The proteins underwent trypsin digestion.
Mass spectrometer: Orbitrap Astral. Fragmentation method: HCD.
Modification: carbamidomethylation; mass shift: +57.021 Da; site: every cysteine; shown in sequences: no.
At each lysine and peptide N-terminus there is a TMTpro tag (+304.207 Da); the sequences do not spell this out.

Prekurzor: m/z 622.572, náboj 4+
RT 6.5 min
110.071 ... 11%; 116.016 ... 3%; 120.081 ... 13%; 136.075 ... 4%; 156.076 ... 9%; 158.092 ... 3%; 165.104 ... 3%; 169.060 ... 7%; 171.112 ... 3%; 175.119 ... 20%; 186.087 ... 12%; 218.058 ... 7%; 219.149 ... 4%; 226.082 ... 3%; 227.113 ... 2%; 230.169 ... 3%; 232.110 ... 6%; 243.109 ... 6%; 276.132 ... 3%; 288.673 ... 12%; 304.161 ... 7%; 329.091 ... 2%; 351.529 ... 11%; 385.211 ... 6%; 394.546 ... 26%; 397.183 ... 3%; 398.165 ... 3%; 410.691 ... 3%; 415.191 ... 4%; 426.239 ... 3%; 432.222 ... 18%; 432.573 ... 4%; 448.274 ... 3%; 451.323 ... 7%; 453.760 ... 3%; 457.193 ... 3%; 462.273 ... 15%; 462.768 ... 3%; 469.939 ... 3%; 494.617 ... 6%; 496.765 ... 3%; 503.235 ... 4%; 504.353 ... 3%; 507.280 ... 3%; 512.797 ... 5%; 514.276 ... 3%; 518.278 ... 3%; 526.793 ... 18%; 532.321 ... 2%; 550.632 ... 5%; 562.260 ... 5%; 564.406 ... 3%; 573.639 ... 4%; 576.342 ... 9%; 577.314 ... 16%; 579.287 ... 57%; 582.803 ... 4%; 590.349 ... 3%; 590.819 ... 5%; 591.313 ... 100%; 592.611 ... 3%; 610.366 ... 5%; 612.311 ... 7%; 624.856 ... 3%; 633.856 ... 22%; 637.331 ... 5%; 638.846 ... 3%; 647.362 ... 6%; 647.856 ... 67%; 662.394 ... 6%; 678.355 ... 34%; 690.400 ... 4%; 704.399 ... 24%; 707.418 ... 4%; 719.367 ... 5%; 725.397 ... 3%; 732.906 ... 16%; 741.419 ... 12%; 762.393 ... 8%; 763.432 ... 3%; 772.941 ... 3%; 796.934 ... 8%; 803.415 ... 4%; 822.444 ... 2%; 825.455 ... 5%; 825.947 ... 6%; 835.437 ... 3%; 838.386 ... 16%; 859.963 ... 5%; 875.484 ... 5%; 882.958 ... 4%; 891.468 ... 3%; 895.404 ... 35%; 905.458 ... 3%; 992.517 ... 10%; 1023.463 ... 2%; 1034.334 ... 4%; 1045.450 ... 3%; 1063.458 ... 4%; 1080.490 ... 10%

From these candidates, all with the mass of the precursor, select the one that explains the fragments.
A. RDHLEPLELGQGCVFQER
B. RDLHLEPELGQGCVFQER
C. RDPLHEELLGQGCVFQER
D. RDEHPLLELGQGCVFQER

Candidate C, RDPLHEELLGQGCVFQER.

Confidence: 99%
Identified fragments:
- 591.313: b7++
- 647.856: b8++
- 579.287: y4
- 895.404: y7
- 678.355: y5
- 394.546: b7+++
- 704.399: b9++
- 175.119: y1
- 432.222: y3
- 526.793: b6++
- 838.386: y6
- 732.906: b10++
- 462.273: b5++
- 120.081: imm F
- 186.087: int(GQ)
- 288.673: b2++
- 351.529: b6+++
- 110.071: imm H
- 1080.490: y9
- 576.342: b2
- 796.934: b11++
- 304.161: y2
- 218.058: int(GC)
- 243.109: int(GQG)
- 825.455: b12++
- 550.632: b12+++
- 562.260: y4-NH3
- 719.367: int(PLHEEL)
- 582.803: b7-NH3++
- 415.191: y3-NH3
- 503.235: y8-H2O++
- 1063.458: y9-NH3
- 276.132: int(FQ)
- 171.112: int(LG)
- 905.458: b13++
- 453.760: b5-NH3++
- 518.278: b6-NH3++
- 410.691: y6-H2O++
- 469.939: b9+++
- 158.092: y1-NH3
- 638.846: b8-H2O++
- 1023.463: y8